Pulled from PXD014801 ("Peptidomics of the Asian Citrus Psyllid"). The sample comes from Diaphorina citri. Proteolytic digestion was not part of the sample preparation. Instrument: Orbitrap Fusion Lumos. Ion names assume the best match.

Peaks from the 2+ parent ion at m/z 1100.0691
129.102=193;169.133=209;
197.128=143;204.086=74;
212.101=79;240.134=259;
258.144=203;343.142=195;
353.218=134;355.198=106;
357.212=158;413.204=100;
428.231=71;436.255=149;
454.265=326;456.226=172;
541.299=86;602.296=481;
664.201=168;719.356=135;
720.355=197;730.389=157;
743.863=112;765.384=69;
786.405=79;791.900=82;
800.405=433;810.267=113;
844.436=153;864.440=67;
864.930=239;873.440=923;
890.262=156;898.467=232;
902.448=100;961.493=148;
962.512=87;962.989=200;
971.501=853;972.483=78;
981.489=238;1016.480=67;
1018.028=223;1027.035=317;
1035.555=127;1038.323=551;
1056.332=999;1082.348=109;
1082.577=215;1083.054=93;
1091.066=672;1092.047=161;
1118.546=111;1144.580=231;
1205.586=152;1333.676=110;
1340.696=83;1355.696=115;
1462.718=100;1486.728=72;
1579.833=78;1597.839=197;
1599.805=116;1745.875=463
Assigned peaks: {"602.296": "y5", "730.389": "y6", "844.436": "y7", "981.489": "y8", "1118.546": "y9", "1205.586": "y10", "1333.676": "y11", "1462.718": "y12", "1745.875": "y15", "873.440": "y15++", "971.501": "y17++", "1035.555": "y18++", "258.144": "b2", "355.198": "b3", "454.265": "b4", "541.299": "b10++", "1355.696": "b12", "1597.839": "b14", "1027.035": "b18++", "864.440": "y15-H2O++", "864.930": "y15-NH3++", "962.989": "y17-NH3++", "240.134": "b2-H2O", "436.255": "b4-H2O", "1579.833": "b14-H2O", "961.493": "b17-H2O++", "1018.028": "b18-H2O++", "1091.066": "p-H2O++", "169.133": "internal-PV-CO", "197.128": "internal-PV", "212.101": "internal-PN", "343.142": "internal-PNM", "357.212": "internal-VEK", "413.204": "internal-PSVE", "456.226": "internal-PNMI"}
Peptide call: EKPVPSVEKSHHNKPNMIQ (high)
Modifications: none
Formula: C95H155N29O29S
Precursor mass error: -1.4 ppm
Intensity explained: 61%
Bonds covered: 13 of 18
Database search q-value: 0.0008
Protein match: Death-associated protein 1 (LOC103518836, A0A1S3DJB6)
Protein positions: 77-95
Stretches of unproven order: P5-V7, P15-I18